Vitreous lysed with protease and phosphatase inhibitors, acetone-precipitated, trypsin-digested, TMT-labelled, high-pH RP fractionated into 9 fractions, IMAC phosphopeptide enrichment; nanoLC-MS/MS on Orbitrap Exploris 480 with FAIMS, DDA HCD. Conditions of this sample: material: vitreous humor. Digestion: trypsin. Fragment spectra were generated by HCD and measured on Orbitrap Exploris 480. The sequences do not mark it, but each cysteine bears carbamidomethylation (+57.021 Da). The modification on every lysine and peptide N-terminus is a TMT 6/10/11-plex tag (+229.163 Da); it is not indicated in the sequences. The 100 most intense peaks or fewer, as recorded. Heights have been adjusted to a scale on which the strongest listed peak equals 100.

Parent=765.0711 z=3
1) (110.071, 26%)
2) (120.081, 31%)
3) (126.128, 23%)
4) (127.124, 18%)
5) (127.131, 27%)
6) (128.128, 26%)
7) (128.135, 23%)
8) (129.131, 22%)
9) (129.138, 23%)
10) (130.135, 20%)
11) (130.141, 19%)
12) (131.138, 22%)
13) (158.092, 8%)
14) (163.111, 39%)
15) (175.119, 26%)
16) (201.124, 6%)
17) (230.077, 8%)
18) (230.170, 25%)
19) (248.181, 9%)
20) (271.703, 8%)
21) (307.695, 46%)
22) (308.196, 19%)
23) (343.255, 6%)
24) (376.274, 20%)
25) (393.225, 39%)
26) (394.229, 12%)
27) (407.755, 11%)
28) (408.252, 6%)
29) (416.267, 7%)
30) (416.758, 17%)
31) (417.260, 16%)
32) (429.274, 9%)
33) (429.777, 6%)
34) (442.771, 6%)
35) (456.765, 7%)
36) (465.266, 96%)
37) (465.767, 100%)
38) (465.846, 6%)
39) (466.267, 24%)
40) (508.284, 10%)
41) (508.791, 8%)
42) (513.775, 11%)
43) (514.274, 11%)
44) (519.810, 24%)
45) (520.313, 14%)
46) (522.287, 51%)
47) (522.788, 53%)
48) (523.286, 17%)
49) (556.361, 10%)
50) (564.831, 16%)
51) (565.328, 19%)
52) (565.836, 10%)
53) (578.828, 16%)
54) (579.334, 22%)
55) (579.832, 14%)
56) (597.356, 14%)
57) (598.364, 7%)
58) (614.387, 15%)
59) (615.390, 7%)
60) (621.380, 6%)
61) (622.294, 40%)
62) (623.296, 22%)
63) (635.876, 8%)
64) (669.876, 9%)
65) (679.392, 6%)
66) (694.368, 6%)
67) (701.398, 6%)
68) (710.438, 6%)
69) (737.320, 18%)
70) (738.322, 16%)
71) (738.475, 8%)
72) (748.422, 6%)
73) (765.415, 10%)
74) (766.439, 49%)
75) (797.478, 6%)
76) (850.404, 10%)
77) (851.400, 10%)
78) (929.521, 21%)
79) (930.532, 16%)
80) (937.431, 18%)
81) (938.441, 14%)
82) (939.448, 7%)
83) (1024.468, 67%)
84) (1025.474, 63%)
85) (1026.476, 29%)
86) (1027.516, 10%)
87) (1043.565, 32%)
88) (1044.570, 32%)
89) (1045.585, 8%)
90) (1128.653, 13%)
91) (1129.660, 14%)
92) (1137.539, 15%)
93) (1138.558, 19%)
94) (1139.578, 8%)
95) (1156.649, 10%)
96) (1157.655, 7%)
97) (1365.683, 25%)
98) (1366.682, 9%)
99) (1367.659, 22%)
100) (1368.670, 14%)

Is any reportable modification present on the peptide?
Yes, report deamidation on N6.

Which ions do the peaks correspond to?
Imm-F = 120.081, reporter ion = 126.128, reporter ion = 127.124, reporter ion = 127.131, reporter ion = 128.128, reporter ion = 128.135, reporter ion = 129.131, reporter ion = 129.138, reporter ion = 130.135, reporter ion = 130.141, reporter ion = 131.138, y1-NH3 = 158.092, y1 = 175.119, internal LS = 201.124, internal N(deam)N = 230.077, cleaved tag = 230.170, b3^2 = 307.695, b3^2 13C = 308.196, y3 = 393.225, y3 13C = 394.229, b5^2 = 407.755, b5^2 13C = 408.252, b6^2 = 465.266, b6^2 13C = 465.767, b6^2 13C2 = 466.267, b7-NH3^2 = 513.775, b7-NH3^2 13C = 514.274, b7^2 = 522.287, b7^2 13C = 522.788, b7^2 13C2 = 523.286, b8^2 = 578.828, b8^2 13C = 579.334, b8^2 13C2 = 579.832, b3-NH3 = 597.356, b3-NH3 13C = 598.364, b3 = 614.387, b3 13C = 615.390, y5 = 622.294, y5 13C = 623.296, b10-H2O^2 = 669.876, b4-NH3 = 710.438, y6 = 737.320, y6 13C = 738.322, b5-NH3 = 797.478, y7 = 850.404, b6 = 929.521, b6 13C = 930.532, y8 = 937.431, y8 13C = 938.441, y8 13C2 = 939.448, y9 = 1024.468, y9 13C = 1025.474, y9 13C2 = 1026.476, b7 = 1043.565, b7 13C = 1044.570, a8 = 1128.653, a8 13C = 1129.660, b8 = 1156.649, b8 13C = 1157.655

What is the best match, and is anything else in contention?
- RIDLSN(deam)NLISSIDNDAFR (confident, 99%)

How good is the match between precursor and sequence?
m/z calculated: 765.0710. Resulting error: +0.1 ppm.

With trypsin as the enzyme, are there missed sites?
1: after R1.

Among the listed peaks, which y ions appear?
y1, y3, y5, y6, y7, y8 and y9.